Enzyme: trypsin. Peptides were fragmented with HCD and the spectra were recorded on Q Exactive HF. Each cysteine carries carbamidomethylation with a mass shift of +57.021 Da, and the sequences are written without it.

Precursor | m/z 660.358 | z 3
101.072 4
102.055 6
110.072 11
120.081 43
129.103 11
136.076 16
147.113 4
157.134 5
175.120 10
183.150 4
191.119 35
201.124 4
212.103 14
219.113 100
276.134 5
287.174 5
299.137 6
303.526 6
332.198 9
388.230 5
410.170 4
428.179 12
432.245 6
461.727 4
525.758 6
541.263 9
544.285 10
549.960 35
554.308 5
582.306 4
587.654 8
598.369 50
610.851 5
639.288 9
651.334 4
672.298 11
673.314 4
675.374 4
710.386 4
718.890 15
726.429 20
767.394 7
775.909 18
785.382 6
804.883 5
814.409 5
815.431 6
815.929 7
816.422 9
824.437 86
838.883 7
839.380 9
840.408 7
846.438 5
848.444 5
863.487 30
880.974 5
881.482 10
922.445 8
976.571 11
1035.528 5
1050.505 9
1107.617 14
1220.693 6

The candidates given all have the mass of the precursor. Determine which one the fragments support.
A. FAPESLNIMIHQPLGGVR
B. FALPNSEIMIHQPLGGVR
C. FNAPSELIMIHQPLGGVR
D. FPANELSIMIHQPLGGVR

FALPNSEIMIHQPLGGVR, listed as B. Count of matched b and y ions: 13 for A, 18 for B, 11 for C and 11 for D.

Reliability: very high, 99%
Labelled peaks:
- 175.120: y1
- 388.230: y4
- 598.369: y6
- 726.429: y7
- 863.487: y8
- 432.245: y8^2
- 976.571: y9
- 1107.617: y10
- 554.308: y10^2
- 1220.693: y11
- 610.851: y11^2
- 675.374: y12^2
- 718.890: y13^2
- 775.909: y14^2
- 824.437: y15^2
- 549.960: y15^3
- 880.974: y16^2
- 587.654: y16^3
- 219.113: b2
- 332.198: b3
- 767.394: y14-NH3^2
- 815.431: y15-H2O^2
- 815.929: b15-H2O^2
- 816.422: b15-NH3^2
- 191.119: a2
- 212.103: internal PN
- 299.137: internal PNS
- 428.179: internal PNSE
- 541.263: internal PNSEI
- 101.072: imm. Q
- 102.055: imm. E
- 110.072: imm. H
- 120.081: imm. F
- 881.482: y16^2 M+1